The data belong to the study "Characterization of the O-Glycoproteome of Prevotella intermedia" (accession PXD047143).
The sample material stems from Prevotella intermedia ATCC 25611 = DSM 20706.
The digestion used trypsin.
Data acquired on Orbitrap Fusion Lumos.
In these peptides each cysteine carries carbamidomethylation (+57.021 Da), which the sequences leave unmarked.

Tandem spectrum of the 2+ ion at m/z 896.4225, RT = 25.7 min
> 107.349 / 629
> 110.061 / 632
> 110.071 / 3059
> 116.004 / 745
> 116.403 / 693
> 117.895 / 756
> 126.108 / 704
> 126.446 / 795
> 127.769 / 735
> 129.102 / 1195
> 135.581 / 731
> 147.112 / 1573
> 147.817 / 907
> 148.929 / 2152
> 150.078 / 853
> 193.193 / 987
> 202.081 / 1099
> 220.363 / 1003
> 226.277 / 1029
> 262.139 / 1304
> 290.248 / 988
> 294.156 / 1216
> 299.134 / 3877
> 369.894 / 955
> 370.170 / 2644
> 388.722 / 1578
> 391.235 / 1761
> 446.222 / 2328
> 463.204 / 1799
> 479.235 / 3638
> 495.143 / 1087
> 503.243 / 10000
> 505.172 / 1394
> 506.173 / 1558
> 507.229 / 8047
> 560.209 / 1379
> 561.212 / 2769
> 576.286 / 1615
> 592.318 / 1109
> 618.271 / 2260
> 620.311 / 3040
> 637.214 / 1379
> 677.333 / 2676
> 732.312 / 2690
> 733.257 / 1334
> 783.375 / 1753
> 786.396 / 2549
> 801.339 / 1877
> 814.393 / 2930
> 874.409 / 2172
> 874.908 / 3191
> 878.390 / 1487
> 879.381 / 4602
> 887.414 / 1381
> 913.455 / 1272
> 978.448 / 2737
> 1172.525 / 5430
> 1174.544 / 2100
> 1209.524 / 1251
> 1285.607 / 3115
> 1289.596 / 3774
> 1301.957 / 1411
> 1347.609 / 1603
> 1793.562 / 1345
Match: [Delta:H(2)C(2)]-TGNAHLGHVFNDGPSDK
Confidence: fairly confident
PTMs: an acetaldehyde adduct on the N-terminus
Monoisotopic mass: 1790.8336 Da
Explained intensity: 60%
Cleavages seen: 13 of 16
Fragment matches: 110.071 imm H, 129.102 y1-18, 147.112 y1, 262.139 y2, 294.156 internal GHV, 299.134 b3, 370.170 b4, 446.222 y4, 479.235 a5, 503.243 y5, 507.229 b5, 592.318 a6, 618.271 y6, 620.311 b6, 677.333 b7, 732.312 y7, 786.396 a8, 814.393 b8, 879.381 y8, 887.414 p-18^2, 913.455 b9, 978.448 y9, 1172.525 y11, 1285.607 y12, 1289.596 b12